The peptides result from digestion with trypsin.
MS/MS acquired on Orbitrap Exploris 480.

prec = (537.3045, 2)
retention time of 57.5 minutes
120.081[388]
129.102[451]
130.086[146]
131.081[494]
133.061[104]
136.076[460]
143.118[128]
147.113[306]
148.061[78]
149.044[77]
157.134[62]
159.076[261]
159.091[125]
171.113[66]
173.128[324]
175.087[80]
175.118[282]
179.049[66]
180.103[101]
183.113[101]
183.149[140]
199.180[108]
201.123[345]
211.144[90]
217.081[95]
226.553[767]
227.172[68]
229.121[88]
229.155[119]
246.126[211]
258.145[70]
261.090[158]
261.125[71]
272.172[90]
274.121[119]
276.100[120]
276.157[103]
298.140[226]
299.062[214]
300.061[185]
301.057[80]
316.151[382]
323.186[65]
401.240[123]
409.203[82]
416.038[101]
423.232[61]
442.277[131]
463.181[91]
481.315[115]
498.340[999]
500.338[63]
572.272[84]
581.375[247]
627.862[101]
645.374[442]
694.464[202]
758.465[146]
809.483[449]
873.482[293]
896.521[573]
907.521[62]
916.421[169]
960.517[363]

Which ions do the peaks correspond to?
175.118 y1, 498.340 y4, 645.374 y5, 323.186 y5^2+, 758.465 y6, 873.482 y7, 960.517 y8, 201.123 b2, 316.151 b3, 481.315 y4-NH3, 581.375 y5-CH4SO, 694.464 y6-CH4SO, 809.483 y7-CH4SO, 896.521 y8-CH4SO, 183.113 b2-H2O, 298.140 b3-H2O, 173.128 a2

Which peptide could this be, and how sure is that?
LSDIM[+15.9949]PILR
How sure: 99%

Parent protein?
AAA family ATPase (CBS1_05155, A0ABX5QRX4), residues 798 to 806.

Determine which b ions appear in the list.
b2 and b3.